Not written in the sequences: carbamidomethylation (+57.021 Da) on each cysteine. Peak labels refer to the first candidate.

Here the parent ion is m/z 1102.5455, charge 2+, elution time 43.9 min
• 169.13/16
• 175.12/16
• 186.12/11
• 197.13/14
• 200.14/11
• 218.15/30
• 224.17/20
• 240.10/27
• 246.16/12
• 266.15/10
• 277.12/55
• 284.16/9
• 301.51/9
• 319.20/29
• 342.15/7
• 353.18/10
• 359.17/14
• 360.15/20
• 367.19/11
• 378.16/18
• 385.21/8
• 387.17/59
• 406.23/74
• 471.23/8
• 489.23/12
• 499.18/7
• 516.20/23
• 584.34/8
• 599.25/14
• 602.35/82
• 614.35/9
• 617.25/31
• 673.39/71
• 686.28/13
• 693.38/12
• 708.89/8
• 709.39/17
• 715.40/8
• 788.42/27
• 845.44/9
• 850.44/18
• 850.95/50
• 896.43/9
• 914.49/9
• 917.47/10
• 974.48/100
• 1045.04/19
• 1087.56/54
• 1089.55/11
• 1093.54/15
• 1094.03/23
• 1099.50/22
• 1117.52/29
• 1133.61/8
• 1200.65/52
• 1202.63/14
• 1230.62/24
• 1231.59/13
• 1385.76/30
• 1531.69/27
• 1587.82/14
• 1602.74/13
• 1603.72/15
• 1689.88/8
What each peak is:
- y2 +AK, 218.15
- y3 +T, 319.20
- y4 +S, 406.23
- y6 +PV, 602.35
- y7 +A, 673.39
- y8 +D, 788.42
- y9 +E, 917.47
- y10 +G, 974.48
- y11 +L, 1087.56
- y12 +L, 1200.65
- y14 +GK, 1385.76
- y14²⁺, 693.38
- y16 +SD, 1587.82
- b2 +[-17.0265]-QQ, 240.10
- b3 +F, 387.17
- b4 +E, 516.20
- b5 +T, 617.25
- b10, 1117.52
- b11 +L, 1230.62
- b14 +GED, 1531.69
- b15 +A, 1602.74
- y2-H2O, 200.14
- y6-H2O, 584.34
- b4-NH3, 499.18
- b5-H2O, 599.25
- b6-H2O, 686.28
- b10-H2O, 1099.50
- a3, 359.17
- parent-H2O²⁺, 1093.54
- parent-NH3²⁺, 1094.03
- internal PV-CO, 169.13
- internal GK, 186.12
- internal PV, 197.13
- internal PVS-H2O, 266.15
- internal FE, 277.12
- internal PVS, 284.16
- internal FET-H2O, 360.15
- internal FET, 378.16
- internal PVST, 385.21
Shortlist:
- [-17.0265]-QQFETSDGKLLGEDAPVSTAK - 0.99
Chemical formula: C95H150N24O36 | Mass error: +5.4 ppm | Cleavages seen: 15 of 20 | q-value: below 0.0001 | Precursor neutral mass: 2203.076 Da

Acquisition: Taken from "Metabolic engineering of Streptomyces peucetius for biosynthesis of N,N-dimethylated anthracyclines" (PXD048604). The sample analysed here came from Streptomyces peucetius subsp. caesius. The enzyme used for digestion was trypsin. Acquired on Q Exactive HF with HCD.